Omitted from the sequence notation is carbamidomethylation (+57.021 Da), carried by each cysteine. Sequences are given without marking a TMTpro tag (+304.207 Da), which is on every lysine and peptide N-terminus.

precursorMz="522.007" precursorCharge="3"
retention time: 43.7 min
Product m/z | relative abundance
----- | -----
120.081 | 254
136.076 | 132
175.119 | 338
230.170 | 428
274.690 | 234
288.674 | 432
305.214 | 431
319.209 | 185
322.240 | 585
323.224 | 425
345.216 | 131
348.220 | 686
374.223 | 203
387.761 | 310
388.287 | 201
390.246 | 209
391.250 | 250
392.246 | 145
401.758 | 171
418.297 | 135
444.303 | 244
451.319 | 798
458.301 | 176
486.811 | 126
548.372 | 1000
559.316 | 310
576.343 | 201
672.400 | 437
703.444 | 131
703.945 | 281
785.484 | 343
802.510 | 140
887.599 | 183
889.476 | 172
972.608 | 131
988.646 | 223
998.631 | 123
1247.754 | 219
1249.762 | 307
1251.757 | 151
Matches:
- RDLLLTPK: low
- RDLILTPK: low
Mass alone cannot separate the I and L versions.
Observed mass: 1562.999 Da
Peak annotations, taking the likeliest candidate: 274.69 is y2^2, 288.67 is b2^2, 305.21 is tag ion, 345.22 is b3^2, 401.76 is b4^2, 451.32 is y1, 458.30 is b5^2, 548.37 is y2, 559.32 is b2-NH3, 576.34 is b2, 672.40 is b3-NH3, 785.48 is b4-NH3, 802.51 is b4, 998.63 is b6-H2O

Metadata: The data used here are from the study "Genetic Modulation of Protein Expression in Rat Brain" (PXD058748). The sample was sourced from Rattus norvegicus. The sample: material: whole brain. Proteolysis was carried out with trypsin. Instrument: Orbitrap Fusion; fragmentation: HCD.